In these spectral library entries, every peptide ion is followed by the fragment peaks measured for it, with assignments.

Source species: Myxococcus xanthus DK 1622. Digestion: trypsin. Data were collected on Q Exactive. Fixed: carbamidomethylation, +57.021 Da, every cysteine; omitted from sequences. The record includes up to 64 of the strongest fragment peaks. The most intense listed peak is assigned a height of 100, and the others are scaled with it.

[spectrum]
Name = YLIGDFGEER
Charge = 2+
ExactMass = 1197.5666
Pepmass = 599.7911
         m/z      Abund %          ion
     84.0452            6 immonium E-18
     84.0815           15
     86.0971          100 immonium L/I
    101.0715            5
    102.0555            4   immonium E
    104.0531            6
    110.0717           17
    112.0871            3 immonium R-17
    115.0870            3
    120.0810           17   immonium F
    129.1024           19
    130.0862            3
    136.0757           84   immonium Y
    143.1180            4   int. IG-28
    145.0972            3
    147.1129            6
    157.1336            4
    158.0923            4        y1-17
    171.1127            4      int. IG
    173.0920            6
    175.1190           24           y1
    180.1016            3
    183.1126            3
    183.1492            3
    185.1282            3
    185.1647            9
    187.0898            7
    197.1287            3
    197.1652            5
    199.1804           11   int. LI-28
    201.1235            3
    213.0872            3
    213.1597            8
    215.1395            3
    227.1752            6      int. LI
    235.0927           13
    237.1340            3
    249.1597           79           a2
    263.0877           19
    277.1546           36           b2
    286.1407            4     int. IGD
    296.1956            4
    304.1605           10           y2
    310.1393            3
    363.2005            4
    388.1244            3
    411.7267           27
    490.2242            6           y4
    513.3143           25
    637.2943           32           y5
    713.4280            3
    725.3947            9
    728.3925            4
    752.3192            6           y6
    773.3730            5
    805.4612            6
    809.3421           46           y7
    822.4467           16
    841.4860            4
    872.4446            3
    922.4255           49           y8
    975.5546            3
    985.5214            3
   1035.5050            4           y9
How sure: secure